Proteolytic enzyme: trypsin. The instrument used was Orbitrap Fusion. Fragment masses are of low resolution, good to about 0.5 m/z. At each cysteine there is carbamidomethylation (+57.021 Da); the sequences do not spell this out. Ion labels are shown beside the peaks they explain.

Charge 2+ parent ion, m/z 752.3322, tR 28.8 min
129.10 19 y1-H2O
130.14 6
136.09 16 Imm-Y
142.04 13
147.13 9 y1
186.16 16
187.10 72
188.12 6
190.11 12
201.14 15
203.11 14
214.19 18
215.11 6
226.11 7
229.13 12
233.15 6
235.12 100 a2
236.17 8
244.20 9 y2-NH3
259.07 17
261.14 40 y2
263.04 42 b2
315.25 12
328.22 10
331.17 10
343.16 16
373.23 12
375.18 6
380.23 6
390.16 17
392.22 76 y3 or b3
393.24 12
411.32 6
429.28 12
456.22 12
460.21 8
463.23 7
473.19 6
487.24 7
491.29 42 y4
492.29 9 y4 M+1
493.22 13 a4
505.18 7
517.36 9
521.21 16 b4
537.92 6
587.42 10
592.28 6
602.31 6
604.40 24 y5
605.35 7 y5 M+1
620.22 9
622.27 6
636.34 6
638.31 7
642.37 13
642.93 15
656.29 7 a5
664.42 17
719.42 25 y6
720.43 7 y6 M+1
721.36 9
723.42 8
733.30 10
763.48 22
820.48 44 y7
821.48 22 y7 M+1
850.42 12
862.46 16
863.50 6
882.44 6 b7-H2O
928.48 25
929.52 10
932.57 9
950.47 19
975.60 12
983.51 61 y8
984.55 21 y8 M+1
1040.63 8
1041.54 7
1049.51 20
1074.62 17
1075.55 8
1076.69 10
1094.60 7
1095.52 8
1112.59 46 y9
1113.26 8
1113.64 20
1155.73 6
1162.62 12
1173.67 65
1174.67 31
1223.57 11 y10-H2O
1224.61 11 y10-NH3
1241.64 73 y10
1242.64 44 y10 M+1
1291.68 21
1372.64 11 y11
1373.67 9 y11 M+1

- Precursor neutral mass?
  First m/z − 1.00728, then × 2: 1502.650 Da.

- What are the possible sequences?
  MMEEYTDIVMNK
Est. probability: 0.99

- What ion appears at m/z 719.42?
  The peak at m/z 719.42 is the ion y6, which here means the last 6 residues (DIVMNK), charge 1+.

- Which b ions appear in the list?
  b2 and b4.

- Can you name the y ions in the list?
  y1, y2, y4, y5, y6, y7, y8, y9, y10 and y11.

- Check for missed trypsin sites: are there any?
  No site was missed.